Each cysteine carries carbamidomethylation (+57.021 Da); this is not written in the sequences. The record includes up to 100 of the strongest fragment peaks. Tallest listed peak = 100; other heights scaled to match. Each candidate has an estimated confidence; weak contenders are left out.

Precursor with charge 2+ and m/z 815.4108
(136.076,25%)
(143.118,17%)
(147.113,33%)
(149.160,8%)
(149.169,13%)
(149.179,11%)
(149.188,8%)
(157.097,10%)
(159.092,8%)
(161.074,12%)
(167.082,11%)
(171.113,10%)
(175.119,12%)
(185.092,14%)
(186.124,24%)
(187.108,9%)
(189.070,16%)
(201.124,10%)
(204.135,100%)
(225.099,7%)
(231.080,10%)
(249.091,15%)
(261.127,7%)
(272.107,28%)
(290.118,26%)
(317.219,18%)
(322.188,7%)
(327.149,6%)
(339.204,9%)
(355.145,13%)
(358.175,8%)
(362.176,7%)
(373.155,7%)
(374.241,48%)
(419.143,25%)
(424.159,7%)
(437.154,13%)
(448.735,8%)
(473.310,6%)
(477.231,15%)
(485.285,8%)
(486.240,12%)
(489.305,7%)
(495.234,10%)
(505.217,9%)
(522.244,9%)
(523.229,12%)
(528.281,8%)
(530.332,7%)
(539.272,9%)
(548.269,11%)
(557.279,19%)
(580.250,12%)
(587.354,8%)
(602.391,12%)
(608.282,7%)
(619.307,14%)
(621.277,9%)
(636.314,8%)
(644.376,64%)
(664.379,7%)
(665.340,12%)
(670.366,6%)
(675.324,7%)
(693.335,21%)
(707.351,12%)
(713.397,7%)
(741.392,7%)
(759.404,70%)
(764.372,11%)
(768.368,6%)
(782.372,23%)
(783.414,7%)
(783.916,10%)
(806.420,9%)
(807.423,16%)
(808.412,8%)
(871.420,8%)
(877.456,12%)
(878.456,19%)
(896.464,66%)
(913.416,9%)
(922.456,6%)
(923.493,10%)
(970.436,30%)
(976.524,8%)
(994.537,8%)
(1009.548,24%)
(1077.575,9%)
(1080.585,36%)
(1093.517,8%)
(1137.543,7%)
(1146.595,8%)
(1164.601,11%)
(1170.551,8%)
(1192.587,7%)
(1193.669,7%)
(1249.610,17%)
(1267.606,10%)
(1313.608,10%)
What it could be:
- GMTM[Oxidation]IALHN[Deamidated]GGGVGIGK (0.99)
Modifications: oxidation on M4 and deamidation on N9
Calculated monoisotopic mass: 1628.8014 Da
Bond coverage: 15 of 16
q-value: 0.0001
Protein match: Urocanate hydratase (hutU, D5RDU2)
Residues: 580-596
Observed mass: 1628.807 Da
Peaks accounted for:
143.12 int GI-CO
147.11 y1
157.10 int GV
161.07 a2
171.11 int GI
186.12 y2-H2O
187.11 y2-NH3
189.07 b2
204.14 y2
231.08 int TM[Oxidation]-H2O
249.09 int TM[Oxidation]
261.13 int M[Oxidation]I
272.11 b3-H2O
290.12 b3
317.22 y3
322.19 int ALH
362.18 int TM[Oxidation]I
373.16 b4-CH4SO
374.24 y4
419.14 b4-H2O
437.15 b4
448.74 y10++
473.31 y5
486.24 b5-CH4SO
530.33 y6
557.28 b6-CH4SO
587.35 y7
621.28 b6
644.38 y8
670.37 b7-CH4SO
759.40 y9
783.41 p-CH4SO++
783.92 p-CH4SO++ 13C
807.42 b8-CH4SO
871.42 b8
896.46 y10
922.46 b9-CH4SO
1009.55 y11
1080.59 y12
1093.52 b12-CH4SO
1192.59 b13-CH4SO
1193.67 y13
1249.61 b14-CH4SO
1313.61 b14

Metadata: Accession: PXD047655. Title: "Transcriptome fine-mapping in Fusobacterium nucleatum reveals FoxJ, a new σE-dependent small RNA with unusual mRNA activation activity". The sample was prepared from Fusobacterium nucleatum subsp. nucleatum ATCC 23726. Sample details: strain: ATCC 23726; material: cells; genome: NZ_CP028109.1. The proteins had been digested by trypsin. Data were collected with HCD fragmentation on Orbitrap Fusion.